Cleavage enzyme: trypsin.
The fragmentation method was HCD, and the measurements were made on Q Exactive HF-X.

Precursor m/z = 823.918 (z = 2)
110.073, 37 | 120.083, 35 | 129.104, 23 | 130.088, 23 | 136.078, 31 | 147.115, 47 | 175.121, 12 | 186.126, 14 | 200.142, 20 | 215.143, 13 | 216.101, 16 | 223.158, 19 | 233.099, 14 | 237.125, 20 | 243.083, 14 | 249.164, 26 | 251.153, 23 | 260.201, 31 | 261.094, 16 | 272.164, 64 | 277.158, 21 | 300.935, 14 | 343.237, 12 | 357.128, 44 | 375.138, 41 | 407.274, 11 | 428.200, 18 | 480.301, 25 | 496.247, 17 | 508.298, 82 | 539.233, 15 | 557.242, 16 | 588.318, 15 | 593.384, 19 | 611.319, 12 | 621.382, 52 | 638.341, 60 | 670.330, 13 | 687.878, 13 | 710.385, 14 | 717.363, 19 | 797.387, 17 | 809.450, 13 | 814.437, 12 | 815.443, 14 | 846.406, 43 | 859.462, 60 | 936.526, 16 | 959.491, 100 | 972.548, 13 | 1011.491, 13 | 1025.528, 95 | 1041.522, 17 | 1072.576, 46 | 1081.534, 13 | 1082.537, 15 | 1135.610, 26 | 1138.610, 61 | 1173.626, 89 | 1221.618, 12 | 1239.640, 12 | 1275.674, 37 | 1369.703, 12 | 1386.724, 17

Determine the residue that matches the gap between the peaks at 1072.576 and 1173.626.
For a gap of 101.050, the match is threonine (T), with residue mass 101.048.

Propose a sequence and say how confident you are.
EMNVTIIEEENGLR, 0.99

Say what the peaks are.
175.121 = y1; 233.099 = a2; 243.083 = b2-H2O; 261.094 = b2; 357.128 = b3-H2O; 375.138 = b3; 557.242 = b5-H2O; 588.318 = y5; 670.330 = b6-H2O; 717.363 = y6; 846.406 = y7; 959.491 = y8; 1072.576 = y9; 1173.626 = y10; 1369.703 = y12-NH3
Likely interfering peptide: TGLVHISEVSDTFIK, charge 2, m/z 823.46; its peaks: 147.115 = y1; 260.201 = y2; 272.164 = b3; 407.274 = y3; 621.382 = b6; 710.385 = y6; 809.450 = y7; 936.526 = b9; 1025.528 = y9; 1138.610 = y10; 1239.640 = b12; 1275.674 = y11